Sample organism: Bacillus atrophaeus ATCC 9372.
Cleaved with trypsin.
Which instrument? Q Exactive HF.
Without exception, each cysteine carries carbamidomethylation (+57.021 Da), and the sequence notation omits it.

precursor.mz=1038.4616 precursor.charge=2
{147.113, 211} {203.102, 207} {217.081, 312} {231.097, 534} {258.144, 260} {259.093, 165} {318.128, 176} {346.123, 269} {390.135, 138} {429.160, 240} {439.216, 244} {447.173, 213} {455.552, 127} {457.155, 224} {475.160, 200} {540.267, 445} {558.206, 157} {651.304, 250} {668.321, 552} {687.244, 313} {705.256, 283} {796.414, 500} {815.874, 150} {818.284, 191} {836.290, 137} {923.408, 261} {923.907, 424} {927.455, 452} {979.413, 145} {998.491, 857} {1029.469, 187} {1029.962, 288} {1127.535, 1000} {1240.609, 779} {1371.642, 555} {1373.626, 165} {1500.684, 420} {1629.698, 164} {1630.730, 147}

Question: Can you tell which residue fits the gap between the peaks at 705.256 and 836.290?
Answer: The observed gap, 131.034, agrees with the residue mass of methionine (M), 131.040.

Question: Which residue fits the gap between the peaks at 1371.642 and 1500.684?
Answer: Spacing 129.042 -> glutamate (E), residue mass 129.043.

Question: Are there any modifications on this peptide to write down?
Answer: No, none to report.

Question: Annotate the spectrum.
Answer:
m/z 1127.535: y9
m/z 998.491: y8
m/z 1240.609: y10
m/z 1371.642: y11
m/z 668.321: y5
m/z 231.097: b2
m/z 796.414: y6
m/z 927.455: y7
m/z 540.267: y4
m/z 923.907: y15²⁺ 13C
m/z 1500.684: y12
m/z 687.244: b6-H2O
m/z 217.081: int(ES)
m/z 1029.962: prec-NH3²⁺
m/z 705.256: b6
m/z 346.123: int(ESE)
m/z 923.408: y15²⁺
m/z 258.144: y2-H2O
m/z 651.304: y5-NH3
m/z 439.216: y3
m/z 429.160: b4-H2O
m/z 447.173: b4
m/z 147.113: y1
m/z 203.102: a2
m/z 818.284: b7-H2O
m/z 1029.469: prec-H2O²⁺
m/z 318.128: b3
m/z 259.093: int(EE)
m/z 558.206: b5-H2O
m/z 979.413: y16-NH3²⁺
m/z 836.290: b7

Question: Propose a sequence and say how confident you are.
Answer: TESEEEMLEAMKQTYEK (99%)

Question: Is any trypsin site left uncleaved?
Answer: Yes; the enzyme missed 1, after K12.

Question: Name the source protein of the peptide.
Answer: Thiol oxidation management factor putative acetyltransferase (BATR1942_03385, A0ABN3Z6Q2), residues 139 to 155.

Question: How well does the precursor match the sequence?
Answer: With a calculated m/z of 1038.4610, the error comes to +0.6 ppm.

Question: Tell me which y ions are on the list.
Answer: y1, y3, y4, y5, y6, y7, y8, y9, y10, y11, y12 and y15.